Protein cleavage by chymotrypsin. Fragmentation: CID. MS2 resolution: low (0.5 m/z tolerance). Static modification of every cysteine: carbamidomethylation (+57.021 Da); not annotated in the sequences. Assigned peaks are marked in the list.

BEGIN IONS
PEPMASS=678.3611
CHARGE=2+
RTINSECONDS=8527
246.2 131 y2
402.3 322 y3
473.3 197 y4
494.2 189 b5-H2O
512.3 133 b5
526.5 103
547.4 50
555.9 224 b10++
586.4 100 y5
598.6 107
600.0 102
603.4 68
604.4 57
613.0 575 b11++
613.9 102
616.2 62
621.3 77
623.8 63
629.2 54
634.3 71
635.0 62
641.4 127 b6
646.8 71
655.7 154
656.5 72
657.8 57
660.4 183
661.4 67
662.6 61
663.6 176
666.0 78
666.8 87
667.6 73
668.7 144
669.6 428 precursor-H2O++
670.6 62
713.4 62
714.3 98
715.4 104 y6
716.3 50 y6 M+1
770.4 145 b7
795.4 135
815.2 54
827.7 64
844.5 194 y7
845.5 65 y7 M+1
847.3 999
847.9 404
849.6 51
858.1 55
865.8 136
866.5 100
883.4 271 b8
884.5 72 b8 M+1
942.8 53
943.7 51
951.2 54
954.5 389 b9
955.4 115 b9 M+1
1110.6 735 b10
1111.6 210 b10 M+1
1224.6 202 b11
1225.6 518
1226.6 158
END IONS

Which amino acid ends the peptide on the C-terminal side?
Leucine or isoleucine, i.e. L/I.

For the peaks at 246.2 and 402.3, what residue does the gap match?
Spacing 156.1 -> arginine (R), residue mass 156.1.

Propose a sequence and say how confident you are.
(pyro)-QTISVEELARNL
P(correct): 99%

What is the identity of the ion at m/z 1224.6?
m/z: 1224.6 | Ion: b11 | Description: the first 11 residues (QTISVEELARN), charge 1+

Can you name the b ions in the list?
b5, b6, b7, b8, b9, b10 and b11.